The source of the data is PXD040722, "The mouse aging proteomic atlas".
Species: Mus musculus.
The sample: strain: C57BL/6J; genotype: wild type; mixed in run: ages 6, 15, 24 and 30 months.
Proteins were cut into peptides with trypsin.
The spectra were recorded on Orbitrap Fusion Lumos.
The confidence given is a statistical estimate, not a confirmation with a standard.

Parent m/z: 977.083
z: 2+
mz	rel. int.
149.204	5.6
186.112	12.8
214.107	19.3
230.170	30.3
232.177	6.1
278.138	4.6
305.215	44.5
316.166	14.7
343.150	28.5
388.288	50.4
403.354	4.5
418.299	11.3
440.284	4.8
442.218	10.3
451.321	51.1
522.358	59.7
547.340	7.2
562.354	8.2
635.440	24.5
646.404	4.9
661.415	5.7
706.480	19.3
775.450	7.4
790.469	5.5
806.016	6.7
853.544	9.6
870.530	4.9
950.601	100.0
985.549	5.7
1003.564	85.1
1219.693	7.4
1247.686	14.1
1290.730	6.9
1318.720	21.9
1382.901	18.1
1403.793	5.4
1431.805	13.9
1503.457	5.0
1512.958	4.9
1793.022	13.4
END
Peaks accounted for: 451.321: y1 +K[+304.2071], 522.358: y2 +A, 635.440: y3 +I, 706.480: y4 +A, 853.544: y5 +F, 950.601: y6 +P, 418.299: b1 +[+304.2071]-I, 547.340: b2 +E, 646.404: b3 +V, 775.450: b4 +E, 1003.564: b5 +K[+100.0160], 1247.686: b7 +PF, 1318.720: b8 +A, 1431.805: b9 +I, 1290.730: y8-17, 985.549: b5-18, 1219.693: a7, 316.166: internal PFA, 305.215: intact tag
Candidate sequences:
* [+304.2071]-IEVEK[+100.0160]PFAIAK[+304.2071] 0.90
Modified residues: a TMTpro tag on the N-terminus, succinylation on K5 and a TMTpro tag on K11
Elemental formula: C79[13C]14H151N15[15N]4O25
Calculated monoisotopic mass: 1952.1480 Da
Matched intensity: 67%
Backbone bonds with an ion: 10 of 10
Protein: Peptidyl-prolyl cis-trans isomerase B (Ppib, P24369)
Protein positions: 205-215
Neutral mass: 1952.151 Da
Order taken from the database: none